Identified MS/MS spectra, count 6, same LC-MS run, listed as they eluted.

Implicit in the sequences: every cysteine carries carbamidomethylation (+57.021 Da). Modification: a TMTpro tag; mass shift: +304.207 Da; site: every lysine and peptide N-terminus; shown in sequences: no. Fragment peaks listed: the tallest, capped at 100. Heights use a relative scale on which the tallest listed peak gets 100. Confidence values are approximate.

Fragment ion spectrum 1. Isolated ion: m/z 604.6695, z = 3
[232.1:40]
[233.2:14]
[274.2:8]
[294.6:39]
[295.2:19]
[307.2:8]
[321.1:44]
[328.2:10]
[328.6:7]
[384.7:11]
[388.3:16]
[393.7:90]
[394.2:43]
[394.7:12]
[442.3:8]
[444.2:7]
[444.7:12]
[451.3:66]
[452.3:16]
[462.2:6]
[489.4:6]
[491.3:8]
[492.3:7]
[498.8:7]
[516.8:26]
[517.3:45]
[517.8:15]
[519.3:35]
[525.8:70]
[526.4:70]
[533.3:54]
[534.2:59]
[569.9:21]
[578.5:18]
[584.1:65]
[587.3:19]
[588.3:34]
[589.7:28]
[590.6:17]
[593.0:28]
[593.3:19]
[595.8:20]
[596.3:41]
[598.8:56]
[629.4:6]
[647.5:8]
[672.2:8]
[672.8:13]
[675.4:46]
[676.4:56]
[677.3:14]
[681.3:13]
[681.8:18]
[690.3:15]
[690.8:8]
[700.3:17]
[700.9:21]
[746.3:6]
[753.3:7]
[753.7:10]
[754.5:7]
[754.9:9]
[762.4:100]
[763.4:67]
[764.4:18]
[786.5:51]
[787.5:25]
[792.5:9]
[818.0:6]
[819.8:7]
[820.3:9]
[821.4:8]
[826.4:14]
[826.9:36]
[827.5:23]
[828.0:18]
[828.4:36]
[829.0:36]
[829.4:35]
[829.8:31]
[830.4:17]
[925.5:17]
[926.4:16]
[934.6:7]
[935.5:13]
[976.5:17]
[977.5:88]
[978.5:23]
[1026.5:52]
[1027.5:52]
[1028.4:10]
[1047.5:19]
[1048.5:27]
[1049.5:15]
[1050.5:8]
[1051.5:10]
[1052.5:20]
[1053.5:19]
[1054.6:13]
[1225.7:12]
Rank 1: WGVDYTPTHK - 0.99
Modified residues: only the fixed ones
Matched intensity: 25%
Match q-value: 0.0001
Organism: Streptomyces formicae
Observed mass: 1810.987 Da
Labelled peaks: 451.3 [y1]; 588.3 [y2]; 786.5 [y4]; 393.7 [y4++]; 444.7 [y5++]; 525.8 [y6++]; 491.3 [b1]; 647.5 [b3]; 762.4 [b4]; 925.5 [b5]; 1026.5 [b6]; 681.8 [b9++]; 629.4 [b3-H2O]; 598.8 [p-H2O+++]; 452.3 [y1 isotope]; 787.5 [y4 isotope]

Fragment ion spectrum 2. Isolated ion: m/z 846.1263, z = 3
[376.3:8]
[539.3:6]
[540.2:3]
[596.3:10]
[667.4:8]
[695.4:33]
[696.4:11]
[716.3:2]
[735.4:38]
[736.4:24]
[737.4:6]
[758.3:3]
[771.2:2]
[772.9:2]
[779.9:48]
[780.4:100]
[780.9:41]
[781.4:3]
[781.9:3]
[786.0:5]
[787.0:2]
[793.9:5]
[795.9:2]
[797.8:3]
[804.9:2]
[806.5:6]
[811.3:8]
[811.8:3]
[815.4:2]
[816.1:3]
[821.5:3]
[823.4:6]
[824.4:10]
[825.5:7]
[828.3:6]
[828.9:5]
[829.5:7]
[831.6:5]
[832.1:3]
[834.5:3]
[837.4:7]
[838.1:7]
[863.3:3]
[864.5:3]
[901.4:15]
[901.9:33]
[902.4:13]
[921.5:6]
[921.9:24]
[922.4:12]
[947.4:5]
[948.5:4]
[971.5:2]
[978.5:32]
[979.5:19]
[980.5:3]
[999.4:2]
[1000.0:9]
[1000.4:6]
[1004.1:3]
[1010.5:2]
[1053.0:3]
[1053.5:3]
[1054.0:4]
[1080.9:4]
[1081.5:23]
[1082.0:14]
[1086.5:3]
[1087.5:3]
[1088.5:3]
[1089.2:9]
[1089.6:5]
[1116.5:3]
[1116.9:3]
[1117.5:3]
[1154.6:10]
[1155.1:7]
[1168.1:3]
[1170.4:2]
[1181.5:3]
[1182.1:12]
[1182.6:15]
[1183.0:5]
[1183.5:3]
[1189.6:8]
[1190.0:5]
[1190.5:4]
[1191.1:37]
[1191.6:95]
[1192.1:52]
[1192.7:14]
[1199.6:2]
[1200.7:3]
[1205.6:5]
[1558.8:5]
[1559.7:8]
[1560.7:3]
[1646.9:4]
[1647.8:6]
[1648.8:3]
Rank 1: AYGVPADGATLIRPDGFVAWR - 0.99
Modified residues: only the fixed ones
Matched intensity: 36%
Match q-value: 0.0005
Organism: Streptomyces formicae
Observed mass: 2535.357 Da
Labelled peaks: 735.4 [y6]; 947.4 [y8]; 1558.8 [y14]; 780.4 [y14++]; 837.4 [y15++]; 921.9 [y17++]; 1000.0 [y19++]; 1081.5 [y20++]; 376.3 [b1]; 539.3 [b2]; 596.3 [b3]; 695.4 [b4]; 863.3 [b6]; 978.5 [b7]; 901.9 [b15++]; 1182.1 [b20++]; 696.4 [b4 isotope]; 948.5 [y8 isotope]; 979.5 [b7 isotope]

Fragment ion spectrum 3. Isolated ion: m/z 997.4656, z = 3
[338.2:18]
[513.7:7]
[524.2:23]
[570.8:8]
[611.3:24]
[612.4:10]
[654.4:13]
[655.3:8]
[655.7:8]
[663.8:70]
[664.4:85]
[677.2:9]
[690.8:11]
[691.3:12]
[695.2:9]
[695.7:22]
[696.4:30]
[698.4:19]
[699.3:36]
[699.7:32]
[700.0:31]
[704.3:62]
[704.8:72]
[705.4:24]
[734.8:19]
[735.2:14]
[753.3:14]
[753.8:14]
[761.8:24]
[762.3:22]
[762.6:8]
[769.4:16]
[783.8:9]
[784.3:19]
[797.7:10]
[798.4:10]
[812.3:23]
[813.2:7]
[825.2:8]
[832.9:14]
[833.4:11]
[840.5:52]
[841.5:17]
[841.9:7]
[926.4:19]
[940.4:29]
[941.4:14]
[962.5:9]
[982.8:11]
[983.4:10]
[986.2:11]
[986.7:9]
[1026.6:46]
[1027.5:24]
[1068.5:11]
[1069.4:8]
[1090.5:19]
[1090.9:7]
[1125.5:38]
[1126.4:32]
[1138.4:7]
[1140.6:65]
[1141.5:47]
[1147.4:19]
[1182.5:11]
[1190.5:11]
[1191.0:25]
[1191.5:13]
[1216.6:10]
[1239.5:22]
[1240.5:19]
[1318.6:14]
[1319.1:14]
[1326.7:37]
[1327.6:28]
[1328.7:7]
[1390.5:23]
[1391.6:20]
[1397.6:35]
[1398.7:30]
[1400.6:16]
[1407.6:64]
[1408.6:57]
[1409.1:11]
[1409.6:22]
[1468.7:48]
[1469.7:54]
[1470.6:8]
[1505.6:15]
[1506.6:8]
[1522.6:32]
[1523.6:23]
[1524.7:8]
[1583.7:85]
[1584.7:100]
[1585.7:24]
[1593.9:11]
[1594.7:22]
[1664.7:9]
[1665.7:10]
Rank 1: SYVDAWNWAADPANGQQNSSWYR - 0.99
Modified residues: only the fixed ones
Matched intensity: 57%
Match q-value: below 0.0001
Organism: Streptomyces formicae
Observed mass: 2989.375 Da
Labelled peaks: 338.2 [y2]; 524.2 [y3]; 611.3 [y4]; 698.4 [y5]; 812.3 [y6]; 940.4 [y7]; 1068.5 [y8]; 1125.5 [y9]; 1239.5 [y10]; 655.7 [y11++]; 1407.6 [y12]; 704.8 [y12++]; 1522.6 [y13]; 761.8 [y13++]; 1664.7 [y15]; 832.9 [y15++]; 982.8 [y17++]; 654.4 [b3]; 769.4 [b4]; 840.5 [b5]; 513.7 [b6++]; 1140.6 [b7]; 1326.7 [b8]; 1397.6 [b9]; 699.3 [b9++]; 1468.7 [b10]; 1583.7 [b11]; 962.5 [b15++]; 1090.5 [b17++]; 1191.0 [b19++]; 1409.1 [b22++]; 1505.6 [y13-NH3]; 612.4 [y4 isotope]; 813.2 [y6 isotope]; 841.5 [b5 isotope]; 941.4 [y7 isotope]; 1069.4 [y8 isotope]; 1126.4 [y9 isotope]; 1141.5 [b7 isotope]; 1240.5 [y10 isotope]; 1327.6 [b8 isotope]; 1398.7 [b9 isotope]; 1469.7 [b10 isotope]; 1506.6 [y13-NH3 isotope]; 1523.6 [y13 isotope]; 1584.7 [b11 isotope]; 1665.7 [y15 isotope]

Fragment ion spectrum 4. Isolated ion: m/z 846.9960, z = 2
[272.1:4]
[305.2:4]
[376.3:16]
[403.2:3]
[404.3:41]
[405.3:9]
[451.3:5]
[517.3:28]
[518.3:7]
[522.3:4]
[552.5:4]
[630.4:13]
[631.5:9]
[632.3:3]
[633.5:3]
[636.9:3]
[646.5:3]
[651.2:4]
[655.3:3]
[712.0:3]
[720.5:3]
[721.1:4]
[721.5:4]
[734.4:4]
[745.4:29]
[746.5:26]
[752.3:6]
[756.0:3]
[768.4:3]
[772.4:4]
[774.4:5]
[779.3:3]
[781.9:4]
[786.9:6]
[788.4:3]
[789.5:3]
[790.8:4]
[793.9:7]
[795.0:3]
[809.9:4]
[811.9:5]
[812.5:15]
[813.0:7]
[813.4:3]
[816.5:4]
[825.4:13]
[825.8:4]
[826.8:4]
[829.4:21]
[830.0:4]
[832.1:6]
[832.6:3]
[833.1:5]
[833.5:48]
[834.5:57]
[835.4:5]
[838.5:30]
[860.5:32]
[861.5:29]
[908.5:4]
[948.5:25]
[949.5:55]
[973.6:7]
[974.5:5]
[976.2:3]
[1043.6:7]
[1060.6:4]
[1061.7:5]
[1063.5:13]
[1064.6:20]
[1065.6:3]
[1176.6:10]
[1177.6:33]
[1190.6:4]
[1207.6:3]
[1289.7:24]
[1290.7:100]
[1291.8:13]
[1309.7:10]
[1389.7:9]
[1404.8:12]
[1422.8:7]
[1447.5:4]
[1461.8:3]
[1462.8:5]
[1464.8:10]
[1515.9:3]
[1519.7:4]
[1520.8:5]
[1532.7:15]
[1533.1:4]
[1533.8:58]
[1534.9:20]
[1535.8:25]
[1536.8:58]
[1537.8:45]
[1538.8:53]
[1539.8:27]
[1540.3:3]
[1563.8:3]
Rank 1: VLIDDLSFTLPR - 0.99
Modified residues: only the fixed ones
Matched intensity: 34%
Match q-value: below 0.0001
Organism: Streptomyces formicae
Observed mass: 1691.977 Da
Labelled peaks: 272.1 [y2]; 633.5 [y5]; 720.5 [y6]; 833.5 [y7]; 948.5 [y8]; 1063.5 [y9]; 1176.6 [y10]; 1289.7 [y11]; 404.3 [b1]; 517.3 [b2]; 630.4 [b3]; 745.4 [b4]; 860.5 [b5]; 973.6 [b6]; 1060.6 [b7]; 1207.6 [b8]; 816.5 [y7-NH3]; 1290.7 [b9-H2O]; 1404.8 [b10-NH3]; 376.3 [a1]; 405.3 [b1 isotope]; 518.3 [b2 isotope]; 974.5 [b6 isotope]; 1291.8 [b9-H2O isotope]

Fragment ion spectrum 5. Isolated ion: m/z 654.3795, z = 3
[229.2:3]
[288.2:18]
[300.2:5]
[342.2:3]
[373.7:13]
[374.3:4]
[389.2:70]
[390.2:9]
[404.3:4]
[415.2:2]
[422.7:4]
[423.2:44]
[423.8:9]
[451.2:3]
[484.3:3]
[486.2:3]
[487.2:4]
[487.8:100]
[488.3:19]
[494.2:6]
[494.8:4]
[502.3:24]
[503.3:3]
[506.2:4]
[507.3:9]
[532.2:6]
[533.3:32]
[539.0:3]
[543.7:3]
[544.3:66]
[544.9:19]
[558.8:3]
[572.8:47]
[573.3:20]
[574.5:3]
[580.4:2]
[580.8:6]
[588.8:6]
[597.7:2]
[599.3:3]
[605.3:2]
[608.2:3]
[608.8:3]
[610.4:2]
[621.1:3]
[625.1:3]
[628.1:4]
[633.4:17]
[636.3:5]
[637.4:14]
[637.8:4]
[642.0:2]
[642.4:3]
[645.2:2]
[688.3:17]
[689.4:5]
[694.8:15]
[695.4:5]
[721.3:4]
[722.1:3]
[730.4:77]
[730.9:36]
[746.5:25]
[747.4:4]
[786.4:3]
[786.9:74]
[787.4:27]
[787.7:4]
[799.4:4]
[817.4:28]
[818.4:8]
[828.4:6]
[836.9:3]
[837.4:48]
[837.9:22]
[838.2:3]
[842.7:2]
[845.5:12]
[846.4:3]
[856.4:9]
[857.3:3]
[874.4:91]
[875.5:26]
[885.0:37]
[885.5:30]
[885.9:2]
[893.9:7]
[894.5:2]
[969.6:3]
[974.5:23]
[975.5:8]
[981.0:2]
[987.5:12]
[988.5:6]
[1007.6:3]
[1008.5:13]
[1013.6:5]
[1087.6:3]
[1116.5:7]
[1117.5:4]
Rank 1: VTQIVELGEDALTLR - 0.99
Modified residues: only the fixed ones
Matched intensity: 72%
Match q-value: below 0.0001
Organism: Streptomyces formicae
Observed mass: 1960.117 Da
Labelled peaks: 288.2 [y2]; 389.2 [y3]; 502.3 [y4]; 573.3 [y5]; 688.3 [y6]; 817.4 [y7]; 874.4 [y8]; 987.5 [y9]; 494.2 [y9++]; 1116.5 [y10]; 558.8 [y10++]; 404.3 [b1]; 633.4 [b3]; 746.5 [b4]; 373.7 [b4++]; 845.5 [b5]; 423.2 [b5++]; 974.5 [b6]; 487.8 [b6++]; 1087.6 [b7]; 544.3 [b7++]; 572.8 [b8++]; 637.4 [b9++]; 694.8 [b10++]; 730.4 [b11++]; 786.9 [b12++]; 837.4 [b13++]; 484.3 [y4-H2O]; 856.4 [y8-H2O]; 885.0 [b14-H2O++]; 390.2 [y3 isotope]; 503.3 [y4 isotope]; 574.5 [y5 isotope]; 689.4 [y6 isotope]; 747.4 [b4 isotope]; 818.4 [y7 isotope]; 846.4 [b5 isotope]; 857.3 [y8-H2O isotope]; 875.5 [y8 isotope]; 975.5 [b6 isotope]; 988.5 [y9 isotope]; 1117.5 [y10 isotope]

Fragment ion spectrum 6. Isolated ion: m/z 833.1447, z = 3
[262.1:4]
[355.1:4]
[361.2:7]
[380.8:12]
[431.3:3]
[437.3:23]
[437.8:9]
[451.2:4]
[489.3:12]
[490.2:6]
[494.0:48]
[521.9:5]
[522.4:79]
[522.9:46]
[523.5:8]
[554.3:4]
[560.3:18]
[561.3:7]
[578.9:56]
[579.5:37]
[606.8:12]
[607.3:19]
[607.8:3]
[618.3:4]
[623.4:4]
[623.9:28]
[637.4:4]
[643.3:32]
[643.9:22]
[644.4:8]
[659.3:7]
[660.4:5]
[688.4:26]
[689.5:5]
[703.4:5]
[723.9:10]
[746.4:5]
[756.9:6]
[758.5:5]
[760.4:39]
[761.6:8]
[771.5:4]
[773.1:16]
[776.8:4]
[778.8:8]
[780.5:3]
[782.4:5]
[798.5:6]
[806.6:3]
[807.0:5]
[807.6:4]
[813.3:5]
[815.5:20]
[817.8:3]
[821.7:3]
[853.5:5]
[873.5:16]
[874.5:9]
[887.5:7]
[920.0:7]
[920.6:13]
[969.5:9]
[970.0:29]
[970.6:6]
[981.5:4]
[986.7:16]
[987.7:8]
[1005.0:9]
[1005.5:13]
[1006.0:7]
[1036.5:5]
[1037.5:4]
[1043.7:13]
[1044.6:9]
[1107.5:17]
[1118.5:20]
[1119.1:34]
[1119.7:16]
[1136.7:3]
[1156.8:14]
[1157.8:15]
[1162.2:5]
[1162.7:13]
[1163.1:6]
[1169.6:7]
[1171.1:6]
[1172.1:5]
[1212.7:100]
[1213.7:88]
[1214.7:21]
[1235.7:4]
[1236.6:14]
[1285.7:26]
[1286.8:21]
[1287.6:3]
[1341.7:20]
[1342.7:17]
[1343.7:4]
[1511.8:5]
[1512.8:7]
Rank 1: EALAALLGLEPDIEVVAQVSR - 0.99
Modified residues: only the fixed ones
Matched intensity: 59%
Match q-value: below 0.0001
Organism: Streptomyces formicae
Observed mass: 2496.412 Da
Labelled peaks: 262.1 [y2]; 361.2 [y3]; 489.3 [y4]; 560.3 [y5]; 659.3 [y6]; 758.5 [y7]; 887.5 [y8]; 1212.7 [y11]; 607.3 [y11++]; 1341.7 [y12]; 1511.8 [y14]; 618.3 [b3]; 760.4 [b5]; 380.8 [b5++]; 873.5 [b6]; 437.3 [b6++]; 986.7 [b7]; 494.0 [b7++]; 1043.7 [b8]; 522.4 [b8++]; 1156.8 [b9]; 578.9 [b9++]; 1285.7 [b10]; 643.3 [b10++]; 920.0 [b15++]; 970.0 [b16++]; 1005.5 [b17++]; 1119.1 [b19++]; 1162.2 [b20++]; 561.3 [y5 isotope]; 761.6 [b5 isotope]; 874.5 [b6 isotope]; 987.7 [b7 isotope]; 1044.6 [b8 isotope]; 1213.7 [y11 isotope]; 1286.8 [b10 isotope]; 1342.7 [y12 isotope]

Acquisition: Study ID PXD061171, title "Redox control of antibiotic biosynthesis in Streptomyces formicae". The origin of the sample is Streptomyces formicae. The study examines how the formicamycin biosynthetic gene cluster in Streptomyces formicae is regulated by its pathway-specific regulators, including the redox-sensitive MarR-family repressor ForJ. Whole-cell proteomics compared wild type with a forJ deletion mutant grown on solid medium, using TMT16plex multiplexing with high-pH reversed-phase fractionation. Sample details: material: whole-cell biomass; medium: SFM agar; time: 5 days growth. Protease for the digest: trypsin. Note that the data were acquired on Orbitrap Eclipse with CID fragmentation. Fragment tolerance: 0.5 m/z.